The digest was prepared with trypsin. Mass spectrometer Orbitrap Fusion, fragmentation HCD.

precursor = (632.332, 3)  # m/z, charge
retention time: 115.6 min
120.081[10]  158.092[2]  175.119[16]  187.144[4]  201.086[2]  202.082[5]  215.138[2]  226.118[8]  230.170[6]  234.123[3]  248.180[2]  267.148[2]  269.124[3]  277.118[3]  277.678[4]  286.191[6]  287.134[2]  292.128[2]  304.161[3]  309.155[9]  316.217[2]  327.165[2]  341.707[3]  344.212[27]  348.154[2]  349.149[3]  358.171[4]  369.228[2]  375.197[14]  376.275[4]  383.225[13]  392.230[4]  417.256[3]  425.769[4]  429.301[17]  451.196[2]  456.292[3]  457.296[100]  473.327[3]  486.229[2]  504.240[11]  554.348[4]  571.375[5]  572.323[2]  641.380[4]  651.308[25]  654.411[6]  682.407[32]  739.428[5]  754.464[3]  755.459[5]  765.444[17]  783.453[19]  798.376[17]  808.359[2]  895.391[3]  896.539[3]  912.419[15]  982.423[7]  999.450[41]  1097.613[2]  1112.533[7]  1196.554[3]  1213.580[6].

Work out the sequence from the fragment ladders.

Given a precursor m/z of 632.332 and a charge of 3+, the neutral mass equals 1893.974 Da.

y ladder, read from the C-terminal end, beginning with water plus a proton (19.018):
y1 175.119: +156.101 = R
y2 304.161: +129.042 = E
y3 375.197: +71.036 = A
y4 504.240: +129.043 = E
y5 651.308: +147.068 = F
y6 798.376: +147.068 = F
y7 912.419: +114.043 = N
y8 999.450: +87.031 = S
y9 1112.533: +113.083 = L/I
y10 1213.580: +101.047 = T
Final y -> MH+: 681.40 = a gap, not read here

From the N-terminus, the b series, with one proton (1.007) as its origin:
b1 344.212: +343.205 = N with the terminal +229.16
b2 457.296: +113.084 = L/I
b3 554.348: +97.052 = P
b4 682.407: +128.059 = Q
b5 783.453: +101.046 = T
b6 896.539: +113.086 = L/I
b8 1097.613: +201.074 = a gap that may be N + S (this step gives no order)

With a calculated mass of 1893.979 Da, [+229.1629]-NLPQTLSNFFEAER is the matched peptide. The steps do not tell L from I, so the letters chosen there are not shown by the ladders.

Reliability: high, 99%
Fragment annotation:
* 120.081 = immonium F
* 158.092 = y(1)-NH3
* 175.119 = y(1)
* 187.144 = int(TL-CO)
* 201.086 = int(EA)
* 202.082 = int(SN)
* 215.138 = int(TL)
* 226.118 = int(PQ)
* 230.170 = tag ion
* 277.118 = int(FE)
* 287.134 = y(2)-NH3
* 304.161 = y(2)
* 309.155 = int(PQT-H2O)
* 316.217 = a(1)
* 327.165 = int(PQT)
* 344.212 = b(1)
* 348.154 = int(FEA)
* 349.149 = int(SNF)
* 358.171 = y(3)-NH3
* 375.197 = y(3)
* 429.301 = a(2)
* 457.296 = b(2)
* 486.229 = y(4)-H2O
* 504.240 = y(4)
* 554.348 = b(3)
* 651.308 = y(5)
* 654.411 = a(4)
* 682.407 = b(4)
* 755.459 = a(5)
* 765.444 = b(5)-H2O
* 783.453 = b(5)
* 798.376 = y(6)
* 895.391 = y(7)-NH3
* 896.539 = b(6)
* 912.419 = y(7)
* 982.423 = y(8)-NH3
* 999.450 = y(8)
* 1097.613 = b(8)
* 1112.533 = y(9)
* 1196.554 = y(10)-NH3
* 1213.580 = y(10)